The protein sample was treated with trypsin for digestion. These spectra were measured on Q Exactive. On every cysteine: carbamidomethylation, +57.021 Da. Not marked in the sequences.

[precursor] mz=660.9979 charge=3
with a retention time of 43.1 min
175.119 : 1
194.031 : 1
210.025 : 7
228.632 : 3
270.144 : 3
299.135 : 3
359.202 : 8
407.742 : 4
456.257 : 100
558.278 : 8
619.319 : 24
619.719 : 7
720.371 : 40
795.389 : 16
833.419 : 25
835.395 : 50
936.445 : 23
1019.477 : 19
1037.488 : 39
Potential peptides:
  VSTAIETELTTDTYPPSR [fairly high]
PTMs: none; Formula: C85H137N21O33; Error: +1.6 ppm; Intensity explained: 82%; Precursor neutral mass: 1979.972 Da; Stretches of unproven order: V1-L9, P16-S17
Assigned peaks:
175.12: y_1
228.63: y_4^2
270.14: b_3-H2O
359.20: y_3
456.26: y_4
619.32: y_5
720.37: y_6
835.40: y_7
936.45: y_8
1019.48: y_9-H2O
1037.49: y_9